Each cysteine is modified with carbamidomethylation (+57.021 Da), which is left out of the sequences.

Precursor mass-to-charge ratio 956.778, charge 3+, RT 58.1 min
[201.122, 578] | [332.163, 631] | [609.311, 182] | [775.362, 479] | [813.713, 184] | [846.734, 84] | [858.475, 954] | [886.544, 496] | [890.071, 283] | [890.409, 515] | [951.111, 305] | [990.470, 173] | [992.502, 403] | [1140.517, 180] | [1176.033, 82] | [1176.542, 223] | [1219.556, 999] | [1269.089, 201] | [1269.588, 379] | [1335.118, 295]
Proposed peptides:
1. SLMVSADNAHGVHPNYADKHDGNHGPK (very likely)
Mods: none
Formula: C121H182N40O40S
Theoretical neutral mass: 2867.3158 Da
Protein match: Probable M18 family aminopeptidase 2 (apeB, Q88M44)
Protein positions: 301-327
Neutral mass: 2867.312 Da
What each peak is:
609.311 y6
775.362 y14²⁺
990.470 y18²⁺
1140.517 y21²⁺
1176.033 y22²⁺
1219.556 y23²⁺
1269.089 y24²⁺
890.071 y25³⁺
201.122 b2
332.163 b3
951.111 prec-NH3³⁺
890.409 y25³⁺ iso1
1176.542 y22²⁺ iso1
1269.588 y24²⁺ iso1

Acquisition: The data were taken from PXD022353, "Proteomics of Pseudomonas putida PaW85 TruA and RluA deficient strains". Sample origin: Pseudomonas putida KT2440. Experimental condition: strain: PaW85 (KT2440 isogenic); material: whole cells; genotype: rluA deletion; medium: M9 glucose + casamino acids; time: mid-log phase. The digestion used trypsin. Source instrument: LTQ Orbitrap XL.